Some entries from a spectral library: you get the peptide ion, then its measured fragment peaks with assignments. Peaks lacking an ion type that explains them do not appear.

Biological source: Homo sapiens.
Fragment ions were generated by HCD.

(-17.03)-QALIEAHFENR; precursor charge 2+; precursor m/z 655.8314
101.071	1	imm(Q)
110.072	22	imm(H)
112.088	2	imm(R-NH3)
120.082	2	imm(F)
155.082	1	a2
158.093	2	y1-NH3
175.120	18	y1
181.109	4	int AH-CO
183.077	2	b2
185.129	1	int AL
199.181	13	int LI-CO
209.104	7	int AH
215.140	4	int IE-CO
227.176	5	int LI
243.135	17	int IE
257.141	2	int HF-CO
268.167	9	a3
272.137	8	y2-NH3
285.137	6	int HF
289.163	31	y2
296.162	15	b3
314.173	4	int IEA
320.137	3	int EAH-H2O
338.148	7	int EAH
351.671	32	y5++
356.174	2	int AHF
356.220	3	int LIE
381.252	36	a4
387.190	18	y6++
396.167	1	int HFE-H2O
400.196	1	y3-H2O
401.178	1	y3-NH3
409.247	27	b4
414.179	2	int HFE
418.206	19	y3
442.706	14	y7-H2O++
451.234	1	int IEAH
451.712	12	y7++
485.217	3	int EAHF
508.254	12	y8++
538.290	10	b5
548.248	4	y4-NH3
564.797	4	y9++
565.275	56	y4
609.326	2	b6
646.827	4	precursor-H2O++
685.308	7	y5-NH3
702.336	61	y5
718.392	5	a7
746.387	8	b7
756.346	4	y6-NH3
773.374	78	y6
884.407	17	y7-H2O
893.458	2	b8
902.418	100	y7
1015.501	22	y8
1022.505	2	b9
1023.511	3	b9 isotope
How sure: secure, 99%